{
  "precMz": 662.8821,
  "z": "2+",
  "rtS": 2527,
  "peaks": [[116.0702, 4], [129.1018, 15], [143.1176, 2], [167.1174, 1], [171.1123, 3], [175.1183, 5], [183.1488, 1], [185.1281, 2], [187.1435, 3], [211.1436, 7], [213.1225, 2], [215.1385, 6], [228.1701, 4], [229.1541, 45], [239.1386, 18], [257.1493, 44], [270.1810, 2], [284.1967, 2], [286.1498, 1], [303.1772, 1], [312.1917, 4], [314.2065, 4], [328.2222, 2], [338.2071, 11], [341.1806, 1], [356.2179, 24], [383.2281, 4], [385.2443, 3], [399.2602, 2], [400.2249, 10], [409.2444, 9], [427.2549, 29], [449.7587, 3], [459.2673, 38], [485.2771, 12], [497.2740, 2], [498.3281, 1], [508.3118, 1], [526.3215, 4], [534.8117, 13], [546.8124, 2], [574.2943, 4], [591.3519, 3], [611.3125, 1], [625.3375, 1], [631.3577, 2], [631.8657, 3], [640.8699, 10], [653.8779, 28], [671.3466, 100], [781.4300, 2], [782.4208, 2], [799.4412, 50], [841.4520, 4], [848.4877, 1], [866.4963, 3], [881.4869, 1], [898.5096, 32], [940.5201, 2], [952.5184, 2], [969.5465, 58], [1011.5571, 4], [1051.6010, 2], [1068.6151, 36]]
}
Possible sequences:
  (ac)-TLVAVKPDGVQR - 0.60
Ions assigned: 116.0702: a1, 143.1176: int VA-CO, 171.1123: int VA, 175.1183: y1, 228.1701: int VK, 229.1541: a2, 239.1386: b2-H2O, 257.1493: b2, 270.1810: int VAV, 284.1967: int LVA, 286.1498: y2-NH3, 303.1772: y2, 328.2222: a3, 338.2071: b3-H2O, 341.1806: int KPD, 356.2179: b3, 399.2602: a4, 400.2249: y7^2, 409.2444: b4-H2O, 427.2549: b4, 449.7587: y8^2, 459.2673: y4, 485.2771: y9^2, 498.3281: a5, 508.3118: b5-H2O, 526.3215: b5, 534.8117: y10^2, 574.2943: y5, 591.3519: y11^2, 653.8779: prec-H2O^2, 671.3466: y6, 781.4300: y7-H2O, 782.4208: y7-NH3, 799.4412: y7, 848.4877: b8-H2O, 866.4963: b8, 881.4869: y8-NH3, 898.5096: y8, 952.5184: y9-NH3, 969.5465: y9, 1068.6151: y10

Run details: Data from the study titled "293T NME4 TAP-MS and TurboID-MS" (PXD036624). Sample organism: Homo sapiens. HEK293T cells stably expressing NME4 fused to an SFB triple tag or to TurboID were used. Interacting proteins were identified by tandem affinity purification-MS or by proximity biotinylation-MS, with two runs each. Sample details: strain: HEK293T; material: cells; treatment: bait: NME4. Peptides were produced with trypsin as the protease. The mass spectrometer used was Q Exactive HF, with HCD as the fragmentation method.